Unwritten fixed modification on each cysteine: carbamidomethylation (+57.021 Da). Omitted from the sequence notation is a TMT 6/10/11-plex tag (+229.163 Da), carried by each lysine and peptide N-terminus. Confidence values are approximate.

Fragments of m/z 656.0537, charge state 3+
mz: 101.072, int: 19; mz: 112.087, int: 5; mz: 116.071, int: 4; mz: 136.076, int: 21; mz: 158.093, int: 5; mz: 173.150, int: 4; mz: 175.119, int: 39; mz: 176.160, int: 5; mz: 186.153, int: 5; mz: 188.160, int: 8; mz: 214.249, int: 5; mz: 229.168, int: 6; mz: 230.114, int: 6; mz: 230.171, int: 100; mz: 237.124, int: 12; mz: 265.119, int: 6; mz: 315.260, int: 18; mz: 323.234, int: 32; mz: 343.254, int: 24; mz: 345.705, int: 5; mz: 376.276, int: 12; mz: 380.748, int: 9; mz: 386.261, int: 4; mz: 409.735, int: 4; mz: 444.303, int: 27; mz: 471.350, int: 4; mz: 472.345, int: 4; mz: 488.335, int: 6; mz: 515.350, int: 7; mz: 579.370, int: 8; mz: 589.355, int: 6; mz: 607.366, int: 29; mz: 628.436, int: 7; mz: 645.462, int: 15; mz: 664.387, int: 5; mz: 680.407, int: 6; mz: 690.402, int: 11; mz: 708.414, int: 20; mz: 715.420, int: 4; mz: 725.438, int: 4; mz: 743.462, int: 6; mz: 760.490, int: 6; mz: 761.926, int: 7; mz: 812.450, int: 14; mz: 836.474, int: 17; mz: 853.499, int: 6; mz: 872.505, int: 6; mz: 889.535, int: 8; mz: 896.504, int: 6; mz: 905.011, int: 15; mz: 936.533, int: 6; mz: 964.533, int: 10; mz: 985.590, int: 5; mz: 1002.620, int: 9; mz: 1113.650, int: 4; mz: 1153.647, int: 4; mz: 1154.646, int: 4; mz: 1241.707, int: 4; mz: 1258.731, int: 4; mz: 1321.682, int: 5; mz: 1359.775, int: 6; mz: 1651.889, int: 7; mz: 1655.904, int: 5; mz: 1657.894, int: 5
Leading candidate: LTYTQQLEDLKR [99%]
Calculated monoisotopic mass: 1965.1301 Da | From protein: Myosin-7 (Myh7, Q91Z83) | Neutral mass: 1965.139 Da | Order not fixed by the main ion series: L10-K11
Peak identities: y1 = 175.119, y3 = 645.462, y3^2 = 323.234, y4 = 760.490, y4^2 = 380.748, y5 = 889.535, y6 = 1002.620, y8 = 1258.731, y9 = 1359.775, y10^2 = 761.926, y11^2 = 812.450, b1 = 343.254, b2 = 444.303, b3 = 607.366, b4 = 708.414, b5 = 836.474, b6 = 964.533, b9 = 1321.682, y1-NH3 = 158.093, y2-NH3 = 515.350, y3-NH3 = 628.436, y4-NH3 = 743.462, y5-NH3 = 872.505, y6-NH3 = 985.590, y7-NH3 = 1113.650, y8-NH3 = 1241.707, b3-H2O = 589.355, b4-H2O = 690.402, a1 = 315.260, a3 = 579.370, a6 = 936.533, int. TQ = 230.114, int. TY-CO = 237.124, int. TY = 265.119, int. LK = 471.350, int. EDLK = 715.420, imm(Q) = 101.072, imm(R-NH3) = 112.087, imm(Y) = 136.076, cleaved tag = 230.171

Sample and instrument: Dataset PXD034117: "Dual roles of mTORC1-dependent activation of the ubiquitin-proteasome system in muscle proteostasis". Material from Mus musculus was analysed. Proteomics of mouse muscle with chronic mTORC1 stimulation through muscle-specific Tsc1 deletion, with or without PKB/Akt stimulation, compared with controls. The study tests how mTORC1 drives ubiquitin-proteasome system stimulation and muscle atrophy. Sample details: material: skeletal muscle. Protein cleavage by trypsin. Tandem mass spectra were obtained on Q Exactive HF.